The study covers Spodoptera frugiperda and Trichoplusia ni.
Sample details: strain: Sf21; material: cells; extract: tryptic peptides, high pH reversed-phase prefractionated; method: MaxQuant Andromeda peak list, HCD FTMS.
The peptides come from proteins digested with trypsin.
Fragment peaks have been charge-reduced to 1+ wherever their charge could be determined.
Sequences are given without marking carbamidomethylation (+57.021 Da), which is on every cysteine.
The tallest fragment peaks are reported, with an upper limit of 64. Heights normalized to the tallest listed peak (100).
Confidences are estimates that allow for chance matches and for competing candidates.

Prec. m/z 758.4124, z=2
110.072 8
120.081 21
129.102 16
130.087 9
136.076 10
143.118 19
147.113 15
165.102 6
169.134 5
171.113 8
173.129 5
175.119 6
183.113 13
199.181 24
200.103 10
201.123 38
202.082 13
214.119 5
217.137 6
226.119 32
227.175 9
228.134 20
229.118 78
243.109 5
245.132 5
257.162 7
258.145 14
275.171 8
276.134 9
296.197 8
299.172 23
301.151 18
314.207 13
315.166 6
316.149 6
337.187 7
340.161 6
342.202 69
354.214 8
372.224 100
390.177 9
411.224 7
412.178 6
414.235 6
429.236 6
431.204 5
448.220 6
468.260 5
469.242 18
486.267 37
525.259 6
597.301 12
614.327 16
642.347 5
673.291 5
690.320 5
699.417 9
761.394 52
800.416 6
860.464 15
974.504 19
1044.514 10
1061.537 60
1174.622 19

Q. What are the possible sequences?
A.
#1 IDIISNVFQNPQK (confidence 0.99)

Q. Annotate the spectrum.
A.
ion	m/z
y1+ +K	147.113
y2+ +Q	275.171
y3+ +P	372.224
y4+ +N	486.267
y5+ +Q	614.327
y6+ +F	761.394
y7+ +V	860.464
y8+ +N	974.504
y9+ +S	1061.537
y10+ +I	1174.622
b2+ +ID	229.118
b3+ +I	342.202
y1-H2O+	129.102
y1-NH3+	130.087
y2-H2O+	257.162
y2-NH3+	258.145
y3-H2O+	354.214
y4-H2O+	468.260
y4-NH3+	469.242
y5-NH3+	597.301
y9-NH3+	1044.514
a2+	201.123
a3+	314.207
int(II-CO)	199.181
int(SN)	202.082
int(NV)	214.119
int(PQ)	226.119
int(II)	227.175
int(QN)	243.109
int(FQ)	276.134
int(SNV)	301.151
int(ISN)	315.166
int(QNP)	340.161
int(FQN)	390.177
int(ISNV)	414.235
int(DIIS)	429.236
int(SNVF)	448.220
F immonium	120.081